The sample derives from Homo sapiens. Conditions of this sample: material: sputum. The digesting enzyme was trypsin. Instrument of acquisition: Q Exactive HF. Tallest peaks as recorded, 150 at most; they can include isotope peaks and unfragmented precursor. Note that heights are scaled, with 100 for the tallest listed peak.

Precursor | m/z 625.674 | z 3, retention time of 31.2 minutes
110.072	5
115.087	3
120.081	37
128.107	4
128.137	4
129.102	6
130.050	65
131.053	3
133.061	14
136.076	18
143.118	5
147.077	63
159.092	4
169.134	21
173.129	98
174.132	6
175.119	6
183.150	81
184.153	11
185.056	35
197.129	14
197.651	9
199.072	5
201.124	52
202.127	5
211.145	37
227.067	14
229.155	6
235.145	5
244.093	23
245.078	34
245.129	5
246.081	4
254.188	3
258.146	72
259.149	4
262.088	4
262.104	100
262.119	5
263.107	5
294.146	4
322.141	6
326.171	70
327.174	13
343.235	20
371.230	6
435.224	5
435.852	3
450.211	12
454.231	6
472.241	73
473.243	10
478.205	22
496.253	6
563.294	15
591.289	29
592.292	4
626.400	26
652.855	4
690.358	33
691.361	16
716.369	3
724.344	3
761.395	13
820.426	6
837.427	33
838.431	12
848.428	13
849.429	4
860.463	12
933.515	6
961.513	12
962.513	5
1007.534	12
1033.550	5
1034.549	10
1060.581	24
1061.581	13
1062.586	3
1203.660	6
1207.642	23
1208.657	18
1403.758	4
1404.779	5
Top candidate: SLGLPENHIVFPVPIDQ [near certain]
Molecular formula: C87H135N21O25 | Calculated monoisotopic mass: 1873.9938 Da | Cleavages seen: 11 of 16 | Protein match: Neutrophil gelatinase-associated lipocalin (LCN2, P80188) | Specificity: one end was not made by the enzyme
Identified fragments:
m/z 110.072: imm(H)
m/z 120.081: imm(F)
m/z 130.050: y1-NH3
m/z 131.053: y1-NH3 isotope
m/z 147.077: y1
m/z 169.134: PV-CO internal
m/z 173.129: a2
m/z 174.132: a2 isotope
m/z 183.150: LP-CO internal
m/z 184.153: LP-CO internal isotope
m/z 197.129: PV internal
m/z 201.124: b2
m/z 202.127: b2 isotope
m/z 211.145: LP internal
m/z 244.093: y2-H2O
m/z 245.078: y2-NH3
m/z 245.129: FP internal
m/z 246.081: y2-NH3 isotope
m/z 258.146: b3
m/z 259.149: b3 isotope
m/z 262.104: y2
m/z 263.107: y2 isotope
m/z 326.171: PID internal
m/z 327.174: PID internal isotope
m/z 343.235: a4
m/z 371.230: b4
m/z 454.231: y4-H2O
m/z 472.241: y4
m/z 473.243: y4 isotope
m/z 478.205: PENH internal
m/z 591.289: PENHI internal
m/z 592.292: PENHI internal isotope
m/z 652.855: b12²⁺
m/z 690.358: PENHIV internal
m/z 691.361: PENHIV internal isotope
m/z 848.428: b8
m/z 849.429: b8 isotope
m/z 933.515: a9
m/z 961.513: b9
m/z 962.513: b9 isotope
m/z 1060.581: b10
m/z 1061.581: b10 isotope
m/z 1062.586: b10 2nd isotope
m/z 1207.642: b11